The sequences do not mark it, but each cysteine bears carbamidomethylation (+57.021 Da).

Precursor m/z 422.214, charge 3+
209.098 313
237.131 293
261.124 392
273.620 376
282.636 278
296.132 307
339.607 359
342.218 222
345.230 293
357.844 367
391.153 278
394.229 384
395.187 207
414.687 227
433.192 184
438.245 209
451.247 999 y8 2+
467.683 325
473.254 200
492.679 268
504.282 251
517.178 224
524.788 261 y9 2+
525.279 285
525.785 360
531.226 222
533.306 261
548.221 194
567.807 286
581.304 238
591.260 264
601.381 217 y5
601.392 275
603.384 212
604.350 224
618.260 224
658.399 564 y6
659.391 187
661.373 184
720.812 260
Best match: SEFDQGLGQRK, very likely, 90%
Chemical formula: C53H85N17O19 | Bond coverage: 4 of 10 | Organism: Candidatus Lokiarchaeum | Stretches of unproven order: S1-E2, D4-Q5, L7-K11

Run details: Derived from Candidatus Lokiarchaeum ossiferum. Sample details: material: formaldehyde-crosslinked cell lysate; treatment: anti-Lokiactin antibody pull-down; extract: immunoprecipitation, on-bead digest. Cleavage enzyme: trypsin. The experiment used timsTOF HT as its mass spectrometer.